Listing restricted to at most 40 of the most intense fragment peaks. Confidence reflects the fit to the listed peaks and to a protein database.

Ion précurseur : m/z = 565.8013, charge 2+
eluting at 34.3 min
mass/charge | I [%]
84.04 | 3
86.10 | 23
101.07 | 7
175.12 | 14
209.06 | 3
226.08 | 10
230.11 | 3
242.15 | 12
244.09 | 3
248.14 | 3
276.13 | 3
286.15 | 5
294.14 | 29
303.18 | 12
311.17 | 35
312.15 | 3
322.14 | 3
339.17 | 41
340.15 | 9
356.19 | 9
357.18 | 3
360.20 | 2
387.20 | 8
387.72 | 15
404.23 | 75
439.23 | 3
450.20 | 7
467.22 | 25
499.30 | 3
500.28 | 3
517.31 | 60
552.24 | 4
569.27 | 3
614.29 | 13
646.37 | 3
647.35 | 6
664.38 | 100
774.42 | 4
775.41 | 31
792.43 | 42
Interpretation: [Glu->pyro-Glu]-ENIQFITQR
Posterior probability: 75%
Lower-ranked matches: none found
Assignments: 84.04 -> a1 | 86.10 -> imm L/I | 101.07 -> imm Q | 175.12 -> y1 | 209.06 -> b2-NH3 | 226.08 -> b2 | 230.11 -> internal TQ | 242.15 -> internal IQ | 248.14 -> internal QF-CO | 276.13 -> internal QF | 286.15 -> y2-NH3 | 303.18 -> y2 | 311.17 -> a3 | 322.14 -> b3-NH3 | 339.17 -> b3 | 356.19 -> internal NIQ | 387.20 -> y3-NH3 | 387.72 -> y6-H2O++ | 404.23 -> y3 | 439.23 -> a4 | 450.20 -> b4-NH3 | 467.22 -> b4 | 499.30 -> y4-H2O | 500.28 -> y4-NH3 | 517.31 -> y4 | 614.29 -> b5 | 646.37 -> y5-H2O | 647.35 -> y5-NH3 | 664.38 -> y5 | 774.42 -> y6-H2O | 775.41 -> y6-NH3 | 792.43 -> y6

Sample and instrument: Organism(s): Prevotella intermedia ATCC 25611 = DSM 20706. Experimental condition: strain: ATCC 25611. Enzyme: trypsin. Data acquired on Orbitrap Fusion Lumos.